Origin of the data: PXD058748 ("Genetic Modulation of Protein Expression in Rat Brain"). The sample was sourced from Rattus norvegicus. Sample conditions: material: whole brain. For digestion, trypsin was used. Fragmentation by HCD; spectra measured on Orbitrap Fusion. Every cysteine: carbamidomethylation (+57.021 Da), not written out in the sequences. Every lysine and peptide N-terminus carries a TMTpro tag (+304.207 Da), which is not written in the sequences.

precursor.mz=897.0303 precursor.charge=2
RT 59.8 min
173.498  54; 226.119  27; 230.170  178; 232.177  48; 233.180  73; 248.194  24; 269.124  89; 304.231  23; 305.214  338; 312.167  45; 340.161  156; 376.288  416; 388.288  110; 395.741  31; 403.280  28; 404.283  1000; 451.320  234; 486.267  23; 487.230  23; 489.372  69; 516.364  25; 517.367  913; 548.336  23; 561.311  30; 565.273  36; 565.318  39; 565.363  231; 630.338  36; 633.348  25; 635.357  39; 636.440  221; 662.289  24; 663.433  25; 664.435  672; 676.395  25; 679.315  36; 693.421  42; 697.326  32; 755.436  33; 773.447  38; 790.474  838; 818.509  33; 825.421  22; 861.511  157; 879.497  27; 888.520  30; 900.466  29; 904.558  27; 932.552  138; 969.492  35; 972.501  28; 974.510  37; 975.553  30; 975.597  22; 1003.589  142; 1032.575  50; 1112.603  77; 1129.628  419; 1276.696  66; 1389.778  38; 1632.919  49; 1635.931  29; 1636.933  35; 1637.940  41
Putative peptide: VLFPGNAPQNK
Confidence: high, 99%
Calculated monoisotopic mass: 1792.0492 Da; Explained intensity: 84%; Backbone bonds with an ion: 10 of 10; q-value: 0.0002; Residues the ladder does not order: none
Assigned peaks:
226.119 int(PQ)
269.124 int(PGN)
305.214 whole tag
340.161 int(PQN)
376.288 a1
404.283 b1
451.320 y1
489.372 a2
517.367 b2
548.336 y2-NH3
565.273 int(PGNAPQ)
565.318 y8++
565.363 y2
630.338 y9-NH3++
636.440 a3
664.435 b3
676.395 y3-NH3
693.421 y3
773.447 y4-NH3
790.474 y4
818.509 b5
861.511 y5
888.520 precursor-NH3++
904.558 a6
932.552 b6
975.553 y6
975.597 a7
1003.589 b7
1032.575 y7
1112.603 y8-NH3
1129.628 y8
1276.696 y9
1389.778 y10